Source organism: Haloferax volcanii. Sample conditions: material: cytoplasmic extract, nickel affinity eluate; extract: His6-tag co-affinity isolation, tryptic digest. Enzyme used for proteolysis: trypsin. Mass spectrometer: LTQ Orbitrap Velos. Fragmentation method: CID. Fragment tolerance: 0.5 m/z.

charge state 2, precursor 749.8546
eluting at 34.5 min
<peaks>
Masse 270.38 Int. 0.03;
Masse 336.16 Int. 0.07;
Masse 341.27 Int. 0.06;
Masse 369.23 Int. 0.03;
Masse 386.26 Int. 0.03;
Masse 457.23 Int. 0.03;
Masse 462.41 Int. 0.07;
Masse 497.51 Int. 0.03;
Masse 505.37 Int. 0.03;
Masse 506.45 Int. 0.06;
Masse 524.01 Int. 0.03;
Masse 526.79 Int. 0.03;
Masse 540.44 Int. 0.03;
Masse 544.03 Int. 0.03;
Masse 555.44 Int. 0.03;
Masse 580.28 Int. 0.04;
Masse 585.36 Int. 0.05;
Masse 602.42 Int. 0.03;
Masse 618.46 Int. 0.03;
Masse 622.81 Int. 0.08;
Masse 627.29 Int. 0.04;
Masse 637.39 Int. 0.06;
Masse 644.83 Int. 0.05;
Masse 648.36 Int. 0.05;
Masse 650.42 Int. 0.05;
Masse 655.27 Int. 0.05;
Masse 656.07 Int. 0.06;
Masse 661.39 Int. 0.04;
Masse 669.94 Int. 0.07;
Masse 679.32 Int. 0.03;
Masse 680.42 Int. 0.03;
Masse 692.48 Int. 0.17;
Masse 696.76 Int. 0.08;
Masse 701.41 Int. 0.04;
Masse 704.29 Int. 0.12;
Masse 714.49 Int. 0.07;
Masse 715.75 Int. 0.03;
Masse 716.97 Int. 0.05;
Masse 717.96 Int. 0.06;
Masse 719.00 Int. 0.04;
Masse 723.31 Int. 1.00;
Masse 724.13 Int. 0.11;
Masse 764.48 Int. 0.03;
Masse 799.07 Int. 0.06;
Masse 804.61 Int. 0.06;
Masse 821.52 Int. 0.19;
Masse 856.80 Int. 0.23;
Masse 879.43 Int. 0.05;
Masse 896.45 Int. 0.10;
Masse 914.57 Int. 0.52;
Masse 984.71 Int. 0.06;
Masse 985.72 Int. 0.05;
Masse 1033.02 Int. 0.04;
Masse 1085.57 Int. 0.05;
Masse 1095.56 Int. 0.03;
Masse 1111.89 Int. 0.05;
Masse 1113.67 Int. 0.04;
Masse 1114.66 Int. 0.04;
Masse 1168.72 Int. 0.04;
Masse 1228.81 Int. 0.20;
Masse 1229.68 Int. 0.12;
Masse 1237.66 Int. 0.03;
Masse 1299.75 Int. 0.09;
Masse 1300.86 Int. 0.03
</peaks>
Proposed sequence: AKADEYETELSSR, 0.99
Monoisotopic mass: 1497.6947 Da
Mass error: -0.0 ppm
Bond coverage: 9 of 12
Observed mass: 1497.695 Da
Order not fixed by the main ion series: T8-E9, L10-S11, S12-R13
What each peak is:
<peaks>
Masse 270.38 Int. 0.03 [n/a];
Masse 336.16 Int. 0.07 [n/a];
Masse 341.27 Int. 0.06 [n/a];
Masse 369.23 Int. 0.03 [b4-17];
Masse 386.26 Int. 0.03 [b4];
Masse 457.23 Int. 0.03 [n/a];
Masse 462.41 Int. 0.07 [y4];
Masse 497.51 Int. 0.03 [b5-18];
Masse 505.37 Int. 0.03 [n/a];
Masse 506.45 Int. 0.06 [n/a];
Masse 524.01 Int. 0.03 [n/a];
Masse 526.79 Int. 0.03 [n/a];
Masse 540.44 Int. 0.03 [n/a];
Masse 544.03 Int. 0.03 [n/a];
Masse 555.44 Int. 0.03 [n/a];
Masse 580.28 Int. 0.04 [n/a];
Masse 585.36 Int. 0.05 [n/a];
Masse 602.42 Int. 0.03 [n/a];
Masse 618.46 Int. 0.03 [n/a];
Masse 622.81 Int. 0.08 [n/a];
Masse 627.29 Int. 0.04 [n/a];
Masse 637.39 Int. 0.06 [n/a];
Masse 644.83 Int. 0.05 [n/a];
Masse 648.36 Int. 0.05 [n/a];
Masse 650.42 Int. 0.05 [n/a];
Masse 655.27 Int. 0.05 [n/a];
Masse 656.07 Int. 0.06 [n/a];
Masse 661.39 Int. 0.04 [b6-17];
Masse 669.94 Int. 0.07 [n/a];
Masse 679.32 Int. 0.03 [n/a];
Masse 680.42 Int. 0.03 [n/a];
Masse 692.48 Int. 0.17 [y6];
Masse 696.76 Int. 0.08 [n/a];
Masse 701.41 Int. 0.04 [n/a];
Masse 704.29 Int. 0.12 [n/a];
Masse 714.49 Int. 0.07 [y12^2+];
Masse 715.75 Int. 0.03 [n/a];
Masse 716.97 Int. 0.05 [n/a];
Masse 717.96 Int. 0.06 [n/a];
Masse 719.00 Int. 0.04 [n/a];
Masse 723.31 Int. 1.00 [n/a];
Masse 724.13 Int. 0.11 [n/a];
Masse 764.48 Int. 0.03 [n/a];
Masse 799.07 Int. 0.06 [n/a];
Masse 804.61 Int. 0.06 [y7-17];
Masse 821.52 Int. 0.19 [y7];
Masse 856.80 Int. 0.23 [n/a];
Masse 879.43 Int. 0.05 [n/a];
Masse 896.45 Int. 0.10 [n/a];
Masse 914.57 Int. 0.52 [n/a];
Masse 984.71 Int. 0.06 [y8];
Masse 985.72 Int. 0.05 [y8 13C];
Masse 1033.02 Int. 0.04 [n/a];
Masse 1085.57 Int. 0.05 [n/a];
Masse 1095.56 Int. 0.03 [y9-18];
Masse 1111.89 Int. 0.05 [n/a];
Masse 1113.67 Int. 0.04 [y9];
Masse 1114.66 Int. 0.04 [y9 13C];
Masse 1168.72 Int. 0.04 [n/a];
Masse 1228.81 Int. 0.20 [y10];
Masse 1229.68 Int. 0.12 [y10 13C];
Masse 1237.66 Int. 0.03 [b11];
Masse 1299.75 Int. 0.09 [y11];
Masse 1300.86 Int. 0.03 [y11 13C]
</peaks>